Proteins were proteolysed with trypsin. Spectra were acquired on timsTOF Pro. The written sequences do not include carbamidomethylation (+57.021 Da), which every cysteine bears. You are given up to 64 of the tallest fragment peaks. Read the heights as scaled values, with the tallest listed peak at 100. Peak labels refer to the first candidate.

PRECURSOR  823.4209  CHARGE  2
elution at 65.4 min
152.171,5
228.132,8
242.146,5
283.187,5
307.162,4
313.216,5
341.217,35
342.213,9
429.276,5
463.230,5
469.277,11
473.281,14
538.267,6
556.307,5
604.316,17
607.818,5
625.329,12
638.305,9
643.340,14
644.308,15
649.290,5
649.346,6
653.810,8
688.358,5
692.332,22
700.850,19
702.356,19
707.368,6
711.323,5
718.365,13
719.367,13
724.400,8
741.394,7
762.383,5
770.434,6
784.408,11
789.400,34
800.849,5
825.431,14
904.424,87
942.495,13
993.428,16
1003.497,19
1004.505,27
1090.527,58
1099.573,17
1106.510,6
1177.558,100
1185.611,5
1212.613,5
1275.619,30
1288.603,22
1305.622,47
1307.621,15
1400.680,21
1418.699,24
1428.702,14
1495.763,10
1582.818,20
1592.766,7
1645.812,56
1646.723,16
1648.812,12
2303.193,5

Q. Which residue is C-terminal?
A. The residue is arginine (R).

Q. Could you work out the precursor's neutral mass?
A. 1644.827 Da [(m/z − 1.00728) × 2].

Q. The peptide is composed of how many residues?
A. 15 amino acid residues.

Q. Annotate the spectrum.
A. 228.132 = b2, 341.217 = b3, 342.213 = y3-17, 469.277 = b4, 473.281 = y4, 556.307 = b5, 604.316 = y5, 625.329 = b6-18, 643.340 = b6, 644.308 = y12-18^2, 700.850 = y13-18^2, 718.365 = y6, 724.400 = b7-18, 789.400 = y7, 904.424 = y8, 1003.497 = y9, 1090.527 = y10, 1177.558 = y11, 1288.603 = y12-17, 1305.622 = y12, 1400.680 = y13-18, 1418.699 = y13

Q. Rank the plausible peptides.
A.
1. NLLQSSVDANMNALR | 99%

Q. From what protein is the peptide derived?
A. Beta-mannosidase (manba, A0ABM3DM16, Salmo salar), residues 387 to 401; the same sequence is also encoded elsewhere (other genes: 1).

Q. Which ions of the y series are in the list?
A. y4, y5, y6, y7, y8, y9, y10, y11, y12 and y13.